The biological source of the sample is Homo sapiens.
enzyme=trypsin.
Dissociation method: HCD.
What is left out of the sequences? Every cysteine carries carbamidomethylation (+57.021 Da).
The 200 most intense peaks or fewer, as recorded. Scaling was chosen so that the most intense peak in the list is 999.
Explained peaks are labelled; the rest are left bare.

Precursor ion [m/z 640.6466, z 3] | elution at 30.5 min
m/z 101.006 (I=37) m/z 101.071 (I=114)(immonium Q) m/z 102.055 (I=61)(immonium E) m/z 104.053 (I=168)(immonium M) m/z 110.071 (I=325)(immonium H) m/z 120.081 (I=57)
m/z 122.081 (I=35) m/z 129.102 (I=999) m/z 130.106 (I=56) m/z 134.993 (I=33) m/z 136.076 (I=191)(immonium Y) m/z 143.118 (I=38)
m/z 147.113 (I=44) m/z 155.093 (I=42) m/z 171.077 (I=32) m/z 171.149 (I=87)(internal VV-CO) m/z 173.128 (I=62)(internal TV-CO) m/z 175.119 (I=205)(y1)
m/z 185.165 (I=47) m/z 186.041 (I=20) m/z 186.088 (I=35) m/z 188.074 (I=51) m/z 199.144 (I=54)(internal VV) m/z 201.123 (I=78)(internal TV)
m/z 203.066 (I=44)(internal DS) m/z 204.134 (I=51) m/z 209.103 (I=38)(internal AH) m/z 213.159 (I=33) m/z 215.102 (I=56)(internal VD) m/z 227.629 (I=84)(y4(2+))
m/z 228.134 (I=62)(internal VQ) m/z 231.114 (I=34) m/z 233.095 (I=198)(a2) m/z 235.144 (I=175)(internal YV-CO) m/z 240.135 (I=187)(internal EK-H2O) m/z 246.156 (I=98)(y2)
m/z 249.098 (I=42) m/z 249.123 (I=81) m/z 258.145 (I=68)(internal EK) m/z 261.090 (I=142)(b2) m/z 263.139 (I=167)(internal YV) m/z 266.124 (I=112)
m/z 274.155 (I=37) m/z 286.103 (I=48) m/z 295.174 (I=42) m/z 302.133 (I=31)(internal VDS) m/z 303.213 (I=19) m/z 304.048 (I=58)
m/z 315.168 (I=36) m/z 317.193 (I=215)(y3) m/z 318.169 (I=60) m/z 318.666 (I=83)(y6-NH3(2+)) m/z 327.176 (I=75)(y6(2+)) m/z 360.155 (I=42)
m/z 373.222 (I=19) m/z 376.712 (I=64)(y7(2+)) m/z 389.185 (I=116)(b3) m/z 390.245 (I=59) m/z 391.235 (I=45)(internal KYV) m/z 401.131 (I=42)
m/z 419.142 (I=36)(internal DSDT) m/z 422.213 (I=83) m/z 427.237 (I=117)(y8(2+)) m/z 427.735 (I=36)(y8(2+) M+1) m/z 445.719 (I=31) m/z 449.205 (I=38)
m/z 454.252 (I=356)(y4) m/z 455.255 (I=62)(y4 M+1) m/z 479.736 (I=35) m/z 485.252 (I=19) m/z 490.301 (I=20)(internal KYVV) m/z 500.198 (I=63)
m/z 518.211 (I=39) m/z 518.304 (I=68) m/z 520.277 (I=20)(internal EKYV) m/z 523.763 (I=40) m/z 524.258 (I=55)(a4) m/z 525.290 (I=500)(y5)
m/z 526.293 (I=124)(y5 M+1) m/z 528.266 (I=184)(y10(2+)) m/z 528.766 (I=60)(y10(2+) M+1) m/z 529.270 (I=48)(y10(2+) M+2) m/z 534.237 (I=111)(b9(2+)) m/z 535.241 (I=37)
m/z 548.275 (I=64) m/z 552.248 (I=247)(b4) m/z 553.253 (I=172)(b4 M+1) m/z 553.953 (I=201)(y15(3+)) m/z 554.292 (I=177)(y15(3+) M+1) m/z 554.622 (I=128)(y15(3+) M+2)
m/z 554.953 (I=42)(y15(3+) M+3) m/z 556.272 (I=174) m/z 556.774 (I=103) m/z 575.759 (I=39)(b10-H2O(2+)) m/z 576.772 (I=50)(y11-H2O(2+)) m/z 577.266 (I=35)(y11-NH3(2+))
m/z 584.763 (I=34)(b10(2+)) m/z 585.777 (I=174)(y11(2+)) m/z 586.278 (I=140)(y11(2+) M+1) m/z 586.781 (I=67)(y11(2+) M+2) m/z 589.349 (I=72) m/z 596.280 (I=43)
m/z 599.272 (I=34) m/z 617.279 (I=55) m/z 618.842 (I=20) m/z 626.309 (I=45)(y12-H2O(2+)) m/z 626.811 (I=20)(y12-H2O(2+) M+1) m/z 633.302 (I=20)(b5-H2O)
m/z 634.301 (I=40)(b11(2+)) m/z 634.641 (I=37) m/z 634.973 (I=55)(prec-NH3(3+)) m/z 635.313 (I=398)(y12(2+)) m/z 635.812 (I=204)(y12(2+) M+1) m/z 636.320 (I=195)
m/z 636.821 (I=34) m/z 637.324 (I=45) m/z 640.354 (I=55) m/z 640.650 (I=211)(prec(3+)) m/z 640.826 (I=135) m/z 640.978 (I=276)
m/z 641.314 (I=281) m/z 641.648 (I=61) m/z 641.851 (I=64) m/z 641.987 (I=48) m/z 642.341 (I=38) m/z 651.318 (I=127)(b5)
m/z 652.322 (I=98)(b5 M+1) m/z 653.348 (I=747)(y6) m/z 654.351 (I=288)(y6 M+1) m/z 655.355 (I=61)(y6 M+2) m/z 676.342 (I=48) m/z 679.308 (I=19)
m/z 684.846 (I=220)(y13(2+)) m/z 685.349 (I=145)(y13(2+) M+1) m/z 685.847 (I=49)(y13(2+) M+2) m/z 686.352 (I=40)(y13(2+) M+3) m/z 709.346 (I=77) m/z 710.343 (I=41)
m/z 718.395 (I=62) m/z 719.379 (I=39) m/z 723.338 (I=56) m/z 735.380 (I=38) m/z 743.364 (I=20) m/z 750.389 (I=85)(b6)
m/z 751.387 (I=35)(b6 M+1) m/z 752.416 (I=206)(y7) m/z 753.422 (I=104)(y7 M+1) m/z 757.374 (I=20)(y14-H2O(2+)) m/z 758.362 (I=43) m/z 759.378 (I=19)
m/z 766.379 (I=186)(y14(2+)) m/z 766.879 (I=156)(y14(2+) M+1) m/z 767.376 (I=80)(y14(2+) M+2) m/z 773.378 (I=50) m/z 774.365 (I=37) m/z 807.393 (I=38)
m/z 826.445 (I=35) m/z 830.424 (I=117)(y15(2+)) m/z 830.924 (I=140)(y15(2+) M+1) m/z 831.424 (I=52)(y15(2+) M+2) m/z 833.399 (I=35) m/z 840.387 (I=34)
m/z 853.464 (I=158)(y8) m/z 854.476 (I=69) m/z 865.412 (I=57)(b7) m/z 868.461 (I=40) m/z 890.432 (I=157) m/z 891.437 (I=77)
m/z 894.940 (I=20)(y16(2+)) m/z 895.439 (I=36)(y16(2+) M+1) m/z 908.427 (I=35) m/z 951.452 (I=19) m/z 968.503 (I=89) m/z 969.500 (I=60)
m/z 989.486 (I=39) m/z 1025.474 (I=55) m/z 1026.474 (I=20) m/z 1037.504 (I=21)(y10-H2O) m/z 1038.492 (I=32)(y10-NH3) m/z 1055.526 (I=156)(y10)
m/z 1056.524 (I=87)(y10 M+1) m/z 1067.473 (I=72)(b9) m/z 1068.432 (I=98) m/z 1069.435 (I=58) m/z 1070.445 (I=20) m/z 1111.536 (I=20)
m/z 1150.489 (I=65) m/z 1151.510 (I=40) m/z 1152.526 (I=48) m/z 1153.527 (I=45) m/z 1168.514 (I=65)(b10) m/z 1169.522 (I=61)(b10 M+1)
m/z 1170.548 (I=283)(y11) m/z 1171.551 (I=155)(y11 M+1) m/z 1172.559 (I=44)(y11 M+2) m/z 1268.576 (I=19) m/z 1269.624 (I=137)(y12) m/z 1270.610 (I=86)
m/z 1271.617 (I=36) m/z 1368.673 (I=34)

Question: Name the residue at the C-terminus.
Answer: Arginine, symbol R.

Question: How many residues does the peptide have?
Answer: Peptide length = 17 residues.

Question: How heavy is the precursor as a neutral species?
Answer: By the relation M = (m/z − 1.00728) × 3, M is 1918.918 Da.

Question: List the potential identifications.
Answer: MEKYVVDSDTVQAHAAR
Assignment confidence: secure, 99%